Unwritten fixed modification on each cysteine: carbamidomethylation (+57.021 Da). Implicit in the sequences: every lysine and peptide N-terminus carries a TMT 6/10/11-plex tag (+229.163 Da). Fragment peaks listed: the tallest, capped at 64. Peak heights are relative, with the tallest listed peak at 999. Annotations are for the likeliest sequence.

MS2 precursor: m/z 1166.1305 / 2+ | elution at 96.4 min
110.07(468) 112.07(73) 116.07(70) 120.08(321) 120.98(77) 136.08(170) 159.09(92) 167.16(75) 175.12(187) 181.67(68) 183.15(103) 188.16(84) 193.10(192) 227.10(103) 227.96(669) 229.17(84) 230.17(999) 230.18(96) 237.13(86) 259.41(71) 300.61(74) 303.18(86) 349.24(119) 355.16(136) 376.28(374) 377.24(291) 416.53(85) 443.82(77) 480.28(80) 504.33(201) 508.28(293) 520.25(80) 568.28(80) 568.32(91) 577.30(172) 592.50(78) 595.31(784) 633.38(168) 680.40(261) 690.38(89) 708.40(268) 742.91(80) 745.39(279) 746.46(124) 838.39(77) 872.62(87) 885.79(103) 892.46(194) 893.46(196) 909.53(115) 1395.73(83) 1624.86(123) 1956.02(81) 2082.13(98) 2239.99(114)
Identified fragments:
376.28: y1
504.33: y2
633.38: y3
746.46: y4
909.53: y5
377.24: b1
508.28: b2
595.31: b3
708.40: b4
577.30: b3-H2O
690.38: b4-H2O
349.24: a1
480.28: a2
680.40: a4
355.16: int PEQ
120.08: imm(F)
136.08: imm(Y)
230.17: whole tag
Assignment: FMSIPEQFNVYLEQK (99%)
Modified residues: only the fixed ones; Molecular formula: C103[13C]8H169N21[15N]2O29S; Monoisotopic mass: 2330.2386 Da; Error: +3.3 ppm; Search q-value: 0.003; Neutral mass: 2330.246 Da; Stretches of unproven order: P5-V10

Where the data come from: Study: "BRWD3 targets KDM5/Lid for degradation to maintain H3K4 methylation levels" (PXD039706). Organism: Drosophila melanogaster. Conditions of this sample: material: embryos; time: 18-24 h after egg laying; extract: anti-HA immunoprecipitation; mixed conditions: BRWD3-HA IP and Oregon-R control IP, 3 replicates each. Digestion protease: trypsin. The fragmentation method was HCD, and the measurements were made on Orbitrap Fusion.